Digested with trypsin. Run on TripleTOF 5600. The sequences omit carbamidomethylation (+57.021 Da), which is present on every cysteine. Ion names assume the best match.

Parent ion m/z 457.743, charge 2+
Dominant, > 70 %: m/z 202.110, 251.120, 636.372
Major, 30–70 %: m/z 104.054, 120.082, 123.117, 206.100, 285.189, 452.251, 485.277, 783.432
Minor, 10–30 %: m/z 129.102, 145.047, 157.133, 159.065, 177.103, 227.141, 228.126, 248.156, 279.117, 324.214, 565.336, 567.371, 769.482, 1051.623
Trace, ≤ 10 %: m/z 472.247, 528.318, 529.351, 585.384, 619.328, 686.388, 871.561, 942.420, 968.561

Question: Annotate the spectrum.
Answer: 452.251 y(4) | 565.336 y(5) | 636.372 y(6) | 783.432 y(7) | 279.117 b(2) | 129.102 y(1)-H2O | 251.120 a(2) | 104.054 immonium M | 120.082 immonium F

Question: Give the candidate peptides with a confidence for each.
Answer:
1. MFAIGFTK | very high

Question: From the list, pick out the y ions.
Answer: y4, y5, y6 and y7.

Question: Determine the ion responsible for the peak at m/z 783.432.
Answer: The signal at m/z 783.432 is annotated y(7): the last 7 residues (FAIGFTK), charge 1+.

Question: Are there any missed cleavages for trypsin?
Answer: Zero missed sites.

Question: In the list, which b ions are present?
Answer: b2.